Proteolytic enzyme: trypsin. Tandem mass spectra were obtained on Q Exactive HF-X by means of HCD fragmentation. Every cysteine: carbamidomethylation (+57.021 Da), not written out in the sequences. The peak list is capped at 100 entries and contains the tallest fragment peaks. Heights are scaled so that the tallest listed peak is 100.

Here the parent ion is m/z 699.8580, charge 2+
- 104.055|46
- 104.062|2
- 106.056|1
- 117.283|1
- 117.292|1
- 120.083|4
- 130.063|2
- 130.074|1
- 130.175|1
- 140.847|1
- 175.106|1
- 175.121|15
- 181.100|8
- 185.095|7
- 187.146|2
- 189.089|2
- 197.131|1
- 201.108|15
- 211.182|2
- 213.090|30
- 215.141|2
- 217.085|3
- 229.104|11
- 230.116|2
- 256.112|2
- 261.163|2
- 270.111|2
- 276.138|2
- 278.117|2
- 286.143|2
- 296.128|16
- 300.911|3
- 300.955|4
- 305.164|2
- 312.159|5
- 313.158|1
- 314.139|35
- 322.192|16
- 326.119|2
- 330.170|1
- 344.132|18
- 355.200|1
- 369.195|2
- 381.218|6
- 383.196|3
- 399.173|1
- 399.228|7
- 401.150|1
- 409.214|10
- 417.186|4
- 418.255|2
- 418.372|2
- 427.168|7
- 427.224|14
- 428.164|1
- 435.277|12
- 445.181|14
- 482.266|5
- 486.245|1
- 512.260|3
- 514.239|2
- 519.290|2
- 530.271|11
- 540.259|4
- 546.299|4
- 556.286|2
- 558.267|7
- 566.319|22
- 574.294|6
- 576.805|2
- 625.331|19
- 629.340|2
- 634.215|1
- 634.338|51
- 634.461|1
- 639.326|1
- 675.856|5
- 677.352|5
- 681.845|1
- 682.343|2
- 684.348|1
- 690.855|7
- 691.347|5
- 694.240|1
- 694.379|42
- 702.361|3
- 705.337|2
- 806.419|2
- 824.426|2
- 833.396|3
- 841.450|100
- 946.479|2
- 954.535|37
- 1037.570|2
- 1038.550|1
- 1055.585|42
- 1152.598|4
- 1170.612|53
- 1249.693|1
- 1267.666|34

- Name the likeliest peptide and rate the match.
  MPDTLFQMLFR (confidence 99%)

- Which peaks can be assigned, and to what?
  104.06 (Imm-M), 120.08 (Imm-F), 175.12 (y1), 185.10 (int. PD-CO), 187.15 (int. TL-CO), 189.09 (int. DT-CO), 197.13 (int. TL-H2O), 201.11 (a2), 213.09 (int. PD), 215.14 (int. TL), 217.09 (int. DT), 229.10 (b2), 261.16 (int. LF), 276.14 (int. FQ), 296.13 (int. PDT-H2O), 305.16 (y2-NH3), 312.16 (int. DTL-H2O), 314.14 (int. PDT), 322.19 (y2), 326.12 (b3-H2O), 330.17 (int. DTL), 344.13 (b3), 417.19 (a4), 418.26 (y3-NH3), 427.17 (b4-H2O), 427.22 (int. PDTL), 435.28 (y3), 445.18 (b4), 519.29 (y8-H2O²⁺), 530.27 (a5), 540.26 (b5-H2O), 558.27 (b5), 566.32 (y4), 574.29 (int. PDTLF), 576.81 (y9-H2O²⁺), 625.33 (y10-H2O²⁺), 634.34 (y10²⁺), 677.35 (y5-NH3), 690.86 (parent-H2O²⁺), 691.35 (parent-NH3²⁺), 694.38 (y5), 705.34 (b6), 824.43 (y6-NH3), 833.40 (b7), 841.45 (y6), 954.54 (y7), 1037.57 (y8-H2O), 1038.55 (y8-NH3), 1055.59 (y8), 1152.60 (y9-H2O), 1170.61 (y9), 1267.67 (y10)

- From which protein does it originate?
  Pyruvate carboxylase (MX635_04690, A0AAW8RC07, Carnobacterium divergens), residues 600 to 610 (other genes whose proteins hold it: 1).